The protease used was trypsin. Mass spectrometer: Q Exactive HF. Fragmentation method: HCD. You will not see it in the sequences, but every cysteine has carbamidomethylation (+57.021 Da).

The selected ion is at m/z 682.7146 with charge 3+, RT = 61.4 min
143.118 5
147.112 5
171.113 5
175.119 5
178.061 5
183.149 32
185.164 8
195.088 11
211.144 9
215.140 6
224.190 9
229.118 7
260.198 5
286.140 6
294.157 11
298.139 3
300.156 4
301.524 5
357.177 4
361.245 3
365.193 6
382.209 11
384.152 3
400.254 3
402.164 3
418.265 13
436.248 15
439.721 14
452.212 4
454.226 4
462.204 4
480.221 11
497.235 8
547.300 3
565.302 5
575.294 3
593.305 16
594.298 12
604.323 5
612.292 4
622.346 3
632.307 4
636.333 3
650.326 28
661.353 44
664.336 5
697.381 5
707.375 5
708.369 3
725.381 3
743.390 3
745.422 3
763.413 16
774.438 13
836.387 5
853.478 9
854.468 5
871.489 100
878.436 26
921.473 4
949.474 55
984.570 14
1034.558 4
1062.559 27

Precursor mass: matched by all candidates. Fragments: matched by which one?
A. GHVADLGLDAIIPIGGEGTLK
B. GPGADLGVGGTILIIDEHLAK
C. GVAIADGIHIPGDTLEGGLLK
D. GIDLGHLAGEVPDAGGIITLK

GHVADLGLDAIIPIGGEGTLK (A).

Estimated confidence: 99%
Annotation: {"871.489": "y9", "949.474": "b10", "661.353": "y7", "183.149": "internal IP-CO", "650.326": "b7", "1062.559": "b11", "878.436": "b9", "593.305": "b6", "763.413": "b8", "436.248": "y9^2", "984.570": "y10", "439.721": "b9^2", "774.438": "y8", "418.265": "y4", "195.088": "b2", "480.221": "b5", "294.157": "b3", "382.209": "b8^2", "853.478": "y9-H2O", "211.144": "internal IP", "229.118": "internal DL", "365.193": "b4", "286.140": "internal VAD", "215.140": "internal TL", "604.323": "y6", "147.112": "y1", "171.113": "internal VA", "854.468": "y9-NH3", "143.118": "internal VA-CO", "260.198": "y2", "462.204": "b5-H2O", "1034.558": "a11", "357.177": "internal ADLG", "300.156": "internal ADL", "575.294": "b6-H2O", "361.245": "y3", "400.254": "y4-H2O"}